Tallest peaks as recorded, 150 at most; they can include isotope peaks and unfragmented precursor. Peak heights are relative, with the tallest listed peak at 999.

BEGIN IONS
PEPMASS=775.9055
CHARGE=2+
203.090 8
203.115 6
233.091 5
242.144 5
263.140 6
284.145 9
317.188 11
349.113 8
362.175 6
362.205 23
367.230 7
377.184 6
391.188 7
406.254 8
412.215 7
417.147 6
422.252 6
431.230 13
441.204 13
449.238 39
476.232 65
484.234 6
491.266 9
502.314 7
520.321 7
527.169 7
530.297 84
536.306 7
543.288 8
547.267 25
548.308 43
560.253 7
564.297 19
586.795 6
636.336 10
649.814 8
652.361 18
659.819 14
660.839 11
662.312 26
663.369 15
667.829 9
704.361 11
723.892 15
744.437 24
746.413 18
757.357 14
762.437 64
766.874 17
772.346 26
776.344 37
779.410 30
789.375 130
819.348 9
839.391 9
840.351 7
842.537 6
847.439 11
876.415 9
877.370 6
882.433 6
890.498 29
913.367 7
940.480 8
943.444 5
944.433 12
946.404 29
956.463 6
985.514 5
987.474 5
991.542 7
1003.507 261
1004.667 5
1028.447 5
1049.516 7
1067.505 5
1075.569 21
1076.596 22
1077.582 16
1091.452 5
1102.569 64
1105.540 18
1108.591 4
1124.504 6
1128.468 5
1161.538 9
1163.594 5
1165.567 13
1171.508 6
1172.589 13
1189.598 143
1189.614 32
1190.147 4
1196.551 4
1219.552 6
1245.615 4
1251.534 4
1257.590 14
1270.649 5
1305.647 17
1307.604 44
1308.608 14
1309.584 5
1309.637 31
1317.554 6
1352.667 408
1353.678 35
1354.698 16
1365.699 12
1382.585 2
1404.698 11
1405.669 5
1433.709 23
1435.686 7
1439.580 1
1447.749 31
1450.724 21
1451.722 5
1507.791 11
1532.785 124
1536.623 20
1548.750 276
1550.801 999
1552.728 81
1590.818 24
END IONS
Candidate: VVYSVK(hib)QNADDVK - 90%
Modifications: hydroxyisobutyrylation on K6; Formula: C68H111N17O24; Cleavages seen: 10 of 12; Species: Mus musculus; Measured neutral mass: 1549.796 Da
Ions assigned:
precursor 1550.801
y11 1352.667
y8 1003.507
y7 789.375
b5-H2O 530.297
y4 476.232
y9 1102.569
b6 762.437
b5 548.308
b4 449.238
y11 M+1 1353.678
y10 1189.614
b7 890.498
y7-NH3 772.346
y5 547.267
b6-H2O 744.437
y12-H2O 1433.709
b3 362.205
b9 1075.569
b11 1305.647
b4-H2O 431.230
b10-H2O 1172.589
b12 1404.698
y11-H2O(2+) 667.829
b10-H2O(2+) 586.795

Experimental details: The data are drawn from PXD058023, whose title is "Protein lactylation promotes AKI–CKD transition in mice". Organism of origin: Mus musculus. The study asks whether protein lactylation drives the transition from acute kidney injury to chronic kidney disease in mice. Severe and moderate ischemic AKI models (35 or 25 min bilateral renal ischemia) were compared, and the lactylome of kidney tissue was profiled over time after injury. The sample: material: kidney. Peptides were generated by digestion with trypsin. Measurements were performed with timsTOF Pro as the instrument. Fragment m/z values are singly charged equivalents where a charge could be assigned, and as recorded otherwise.